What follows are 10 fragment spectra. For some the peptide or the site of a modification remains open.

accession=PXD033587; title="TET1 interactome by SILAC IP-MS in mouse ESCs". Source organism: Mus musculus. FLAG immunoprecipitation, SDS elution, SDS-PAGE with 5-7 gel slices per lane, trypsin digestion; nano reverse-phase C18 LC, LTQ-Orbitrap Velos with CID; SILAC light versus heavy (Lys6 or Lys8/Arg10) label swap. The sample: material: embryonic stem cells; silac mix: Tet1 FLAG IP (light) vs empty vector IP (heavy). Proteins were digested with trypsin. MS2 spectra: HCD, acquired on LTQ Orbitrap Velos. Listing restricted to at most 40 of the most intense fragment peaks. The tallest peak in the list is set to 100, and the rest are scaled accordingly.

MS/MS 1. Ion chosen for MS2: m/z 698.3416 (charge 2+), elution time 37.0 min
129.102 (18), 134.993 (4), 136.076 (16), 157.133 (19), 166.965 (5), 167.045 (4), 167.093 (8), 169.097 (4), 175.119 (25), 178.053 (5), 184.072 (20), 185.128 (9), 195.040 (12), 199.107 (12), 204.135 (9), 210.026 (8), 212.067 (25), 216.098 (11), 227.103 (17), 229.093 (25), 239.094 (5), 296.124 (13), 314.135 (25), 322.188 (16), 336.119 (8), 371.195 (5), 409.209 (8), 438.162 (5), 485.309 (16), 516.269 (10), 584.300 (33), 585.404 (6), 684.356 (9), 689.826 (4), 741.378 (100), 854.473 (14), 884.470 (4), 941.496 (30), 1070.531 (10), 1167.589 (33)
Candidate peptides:
1. NNPESLPQH[Carbamidomethyl]FR: very likely
Bonds covered: 8 of 10
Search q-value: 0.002
Assigned peaks:
- 175.119: y1
- 199.107: int PE-CO
- 212.067: b2-NH3
- 227.103: int PE
- 229.093: b2
- 296.124: int PES-H2O
- 314.135: int PES
- 322.188: y2
- 371.195: y5(2+)
- 438.162: b4-NH3
- 516.269: y3
- 584.300: y9(2+)
- 689.826: precursor-NH3(2+)
- 741.378: y5
- 854.473: y6
- 941.496: y7
- 1070.531: y8
- 1167.589: y9

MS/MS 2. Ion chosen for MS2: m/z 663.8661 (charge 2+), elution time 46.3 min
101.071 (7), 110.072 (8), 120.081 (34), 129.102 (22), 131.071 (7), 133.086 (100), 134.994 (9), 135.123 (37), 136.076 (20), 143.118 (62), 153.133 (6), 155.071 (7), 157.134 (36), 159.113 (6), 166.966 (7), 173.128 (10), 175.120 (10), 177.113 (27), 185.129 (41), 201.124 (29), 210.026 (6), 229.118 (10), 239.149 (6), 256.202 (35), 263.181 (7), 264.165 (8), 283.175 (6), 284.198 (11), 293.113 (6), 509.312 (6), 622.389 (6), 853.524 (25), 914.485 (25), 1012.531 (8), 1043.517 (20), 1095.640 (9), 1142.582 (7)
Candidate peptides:
1. ALVEYEIDLQK[Label:13C(6)]: near certain
Bonds covered: 6 of 10
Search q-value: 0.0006
Assigned peaks:
- 101.071: imm Q
- 135.123: y1-H2O
- 136.076: imm Y
- 153.133: y1
- 157.134: a2
- 185.129: b2
- 256.202: a3
- 263.181: y2-H2O
- 264.165: y2-NH3
- 284.198: b3
- 509.312: y4
- 622.389: y5
- 914.485: y7
- 1043.517: y8
- 1142.582: y9

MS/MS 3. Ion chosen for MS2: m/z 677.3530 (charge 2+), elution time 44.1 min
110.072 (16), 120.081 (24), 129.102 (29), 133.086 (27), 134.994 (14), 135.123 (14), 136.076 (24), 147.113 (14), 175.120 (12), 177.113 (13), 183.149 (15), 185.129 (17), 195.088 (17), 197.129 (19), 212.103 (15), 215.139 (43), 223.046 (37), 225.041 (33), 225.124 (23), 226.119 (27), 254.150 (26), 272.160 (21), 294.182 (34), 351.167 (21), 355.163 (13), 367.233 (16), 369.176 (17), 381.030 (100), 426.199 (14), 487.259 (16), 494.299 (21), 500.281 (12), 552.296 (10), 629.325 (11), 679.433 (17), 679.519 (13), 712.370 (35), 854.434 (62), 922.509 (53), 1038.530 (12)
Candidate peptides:
1. ELGSLPQEAFEK[Label:13C(6)]: likely
Assigned peaks:
- 120.081: imm F
- 135.123: y1-H2O
- 215.139: a2
- 225.124: b2-H2O
- 272.160: a3
- 355.163: int PQE
- 369.176: b4-H2O
- 426.199: int PQEA
- 500.281: b5
- 629.325: y5
- 854.434: b8

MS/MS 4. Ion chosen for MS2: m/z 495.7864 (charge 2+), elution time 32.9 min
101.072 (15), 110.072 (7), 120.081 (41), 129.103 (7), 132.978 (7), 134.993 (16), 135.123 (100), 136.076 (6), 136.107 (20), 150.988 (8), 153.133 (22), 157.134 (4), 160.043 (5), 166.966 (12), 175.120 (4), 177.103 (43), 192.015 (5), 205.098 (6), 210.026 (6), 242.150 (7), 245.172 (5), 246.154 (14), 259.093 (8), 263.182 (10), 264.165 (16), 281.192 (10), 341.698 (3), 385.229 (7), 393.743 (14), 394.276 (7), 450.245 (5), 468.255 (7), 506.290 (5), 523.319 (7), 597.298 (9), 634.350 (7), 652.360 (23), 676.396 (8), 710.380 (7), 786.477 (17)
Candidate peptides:
1. GFK[Label:13C(6)]EEIQK[Label:13C(6)]: near certain
Bonds covered: 6 of 7
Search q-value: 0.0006
Assigned peaks:
- 101.072: imm Q
- 120.081: imm F
- 135.123: y1-H2O
- 136.107: y1-NH3
- 153.133: y1
- 177.103: a2
- 205.098: b2
- 242.150: int IQ
- 259.093: int EE
- 263.182: y2-H2O
- 264.165: y2-NH3
- 281.192: y2
- 385.229: y6-NH3(2+)
- 393.743: y6(2+)
- 394.276: y3
- 450.245: b4-H2O
- 468.255: b4
- 506.290: y4-NH3
- 523.319: y4
- 597.298: b5
- 634.350: y5-H2O
- 652.360: y5
- 710.380: b6
- 786.477: y6

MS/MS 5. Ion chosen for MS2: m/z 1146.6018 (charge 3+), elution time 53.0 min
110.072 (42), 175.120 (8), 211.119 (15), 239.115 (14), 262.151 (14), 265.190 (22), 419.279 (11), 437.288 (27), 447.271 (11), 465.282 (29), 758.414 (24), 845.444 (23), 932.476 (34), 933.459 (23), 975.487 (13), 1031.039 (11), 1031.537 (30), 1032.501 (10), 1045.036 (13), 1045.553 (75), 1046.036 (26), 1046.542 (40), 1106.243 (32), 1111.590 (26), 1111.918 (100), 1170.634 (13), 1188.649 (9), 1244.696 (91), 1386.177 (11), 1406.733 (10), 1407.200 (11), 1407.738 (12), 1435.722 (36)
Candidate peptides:
1. NFRIHTPPAKANC[Carbamidomethyl]VAWLGGAVFGALQ[Deamidated]DILGSR: long shot
2. NFRIHTPPAKANC[Carbamidomethyl]VAWLGGAVFGALQDILGSR as its M+1 isotope: long shot
3. N[Deamidated]FRIHTPPAKANC[Carbamidomethyl]VAWLGGAVFGALQDILGSR: long shot
4. NFRIHTPPAKAN[Deamidated]C[Carbamidomethyl]VAWLGGAVFGALQDILGSR: long shot
A deamidated peptide is hard to tell from a heavier isotope of the unmodified one.
Assigned peaks (first sequence):
- 110.072: imm H
- 175.120: y1
- 262.151: y2
- 932.476: b16(2+)
- 1046.036: b19(2+)
- 1046.542: b19(2+) M+1

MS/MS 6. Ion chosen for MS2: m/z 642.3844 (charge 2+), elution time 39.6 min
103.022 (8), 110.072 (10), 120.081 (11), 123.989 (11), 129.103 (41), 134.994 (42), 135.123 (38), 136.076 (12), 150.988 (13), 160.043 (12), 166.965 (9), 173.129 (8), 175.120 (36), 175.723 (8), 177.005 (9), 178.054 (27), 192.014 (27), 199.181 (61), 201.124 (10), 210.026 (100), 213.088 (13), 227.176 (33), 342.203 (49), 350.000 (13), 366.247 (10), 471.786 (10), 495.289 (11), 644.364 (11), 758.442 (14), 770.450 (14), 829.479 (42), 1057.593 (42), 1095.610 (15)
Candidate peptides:
1. LLDIAEK[Label:13C(6)]ENVK[Label:13C(6)]: near certain
Bonds covered: 6 of 10
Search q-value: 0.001
Assigned peaks:
- 135.123: y1-H2O
- 199.181: a2
- 227.176: b2
- 342.203: b3
- 366.247: y3
- 471.786: y8(2+)
- 495.289: y4
- 758.442: y6
- 829.479: y7
- 1057.593: y9

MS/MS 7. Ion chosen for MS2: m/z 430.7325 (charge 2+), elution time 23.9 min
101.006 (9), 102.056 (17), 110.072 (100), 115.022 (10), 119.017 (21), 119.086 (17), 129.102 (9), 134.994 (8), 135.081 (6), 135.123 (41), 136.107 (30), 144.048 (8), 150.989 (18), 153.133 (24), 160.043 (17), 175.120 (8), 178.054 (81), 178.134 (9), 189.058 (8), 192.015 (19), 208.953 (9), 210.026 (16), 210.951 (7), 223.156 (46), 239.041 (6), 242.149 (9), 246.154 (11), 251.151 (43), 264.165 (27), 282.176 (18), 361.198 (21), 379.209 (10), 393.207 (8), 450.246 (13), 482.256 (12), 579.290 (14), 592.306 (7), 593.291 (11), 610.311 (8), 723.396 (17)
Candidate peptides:
1. HLQAEEK[Label:13C(6)]: near certain
Bonds covered: 6 of 6
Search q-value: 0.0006
Assigned peaks:
- 102.056: imm E
- 110.072: imm H
- 135.123: y1-H2O
- 136.107: y1-NH3
- 153.133: y1
- 223.156: a2
- 242.149: int LQ
- 251.151: b2
- 264.165: y2-H2O
- 282.176: y2
- 361.198: b3-H2O
- 379.209: b3
- 393.207: y3-H2O
- 450.246: b4
- 482.256: y4
- 579.290: b5
- 592.306: y5-H2O
- 593.291: y5-NH3
- 610.311: y5
- 723.396: y6

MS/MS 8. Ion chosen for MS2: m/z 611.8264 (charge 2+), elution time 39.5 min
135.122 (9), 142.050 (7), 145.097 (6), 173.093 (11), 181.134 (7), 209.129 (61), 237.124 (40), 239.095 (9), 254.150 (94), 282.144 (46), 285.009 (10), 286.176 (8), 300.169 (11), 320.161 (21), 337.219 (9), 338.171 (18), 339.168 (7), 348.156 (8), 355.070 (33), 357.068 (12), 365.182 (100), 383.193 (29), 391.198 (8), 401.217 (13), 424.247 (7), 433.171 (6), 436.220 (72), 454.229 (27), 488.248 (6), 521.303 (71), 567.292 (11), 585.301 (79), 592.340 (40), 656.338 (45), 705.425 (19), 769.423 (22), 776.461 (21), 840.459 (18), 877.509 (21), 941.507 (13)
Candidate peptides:
1. LDPGAIM[Oxidation]EQVK[Label:13C(6)]: toss-up
Assigned peaks:
- 135.122: y1-H2O
- 320.161: y5-NH3(2+)
- 365.182: b4-H2O
- 383.193: b4
- 436.220: b5-H2O
- 454.229: b5
- 592.340: y5-CH4SO
- 656.338: y5
- 705.425: y6-CH4SO
- 769.423: y6
- 776.461: y7-CH4SO
- 840.459: y7

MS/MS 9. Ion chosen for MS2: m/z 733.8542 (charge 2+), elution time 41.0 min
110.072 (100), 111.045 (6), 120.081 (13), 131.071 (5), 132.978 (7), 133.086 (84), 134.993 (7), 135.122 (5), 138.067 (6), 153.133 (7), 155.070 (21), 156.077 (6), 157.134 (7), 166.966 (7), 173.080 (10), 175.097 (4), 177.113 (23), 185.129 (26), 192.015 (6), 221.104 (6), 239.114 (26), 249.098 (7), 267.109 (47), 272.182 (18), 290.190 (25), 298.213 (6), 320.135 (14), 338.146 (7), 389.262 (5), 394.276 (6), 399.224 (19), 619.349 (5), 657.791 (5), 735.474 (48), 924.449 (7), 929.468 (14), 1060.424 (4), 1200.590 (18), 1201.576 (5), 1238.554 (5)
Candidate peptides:
1. HEAFETDFTVHK[Label:13C(6)]: very likely
Bonds covered: 5 of 11
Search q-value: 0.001
Assigned peaks:
- 110.072: imm H
- 120.081: imm F
- 135.122: y1-H2O
- 153.133: y1
- 239.114: a2
- 249.098: b2-H2O
- 267.109: b2
- 272.182: y2-H2O
- 290.190: y2
- 320.135: b3-H2O
- 338.146: b3
- 389.262: y3
- 657.791: b11(2+)
- 1060.424: b9-H2O
- 1200.590: y10

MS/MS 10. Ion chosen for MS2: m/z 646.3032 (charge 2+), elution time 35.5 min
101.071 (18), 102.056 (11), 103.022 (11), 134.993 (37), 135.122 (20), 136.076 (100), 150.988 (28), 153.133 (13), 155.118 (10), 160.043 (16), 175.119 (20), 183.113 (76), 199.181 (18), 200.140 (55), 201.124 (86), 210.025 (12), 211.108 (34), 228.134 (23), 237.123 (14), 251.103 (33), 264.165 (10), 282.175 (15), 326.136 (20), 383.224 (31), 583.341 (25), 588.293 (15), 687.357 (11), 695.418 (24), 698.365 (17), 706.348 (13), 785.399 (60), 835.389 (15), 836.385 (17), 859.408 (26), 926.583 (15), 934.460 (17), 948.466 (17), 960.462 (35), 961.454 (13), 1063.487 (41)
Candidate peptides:
1. EVDYSDSLTEK[Label:13C(6)]: near certain
Bonds covered: 8 of 10
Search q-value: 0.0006
Assigned peaks:
- 102.056: a1
- 135.122: y1-H2O
- 136.076: imm Y
- 153.133: y1
- 201.124: a2
- 211.108: b2-H2O
- 251.103: int YS
- 264.165: y2-H2O
- 282.175: y2
- 326.136: b3-H2O
- 383.224: y3
- 583.341: y5
- 698.365: y6
- 785.399: y7
- 948.466: y8
- 1063.487: y9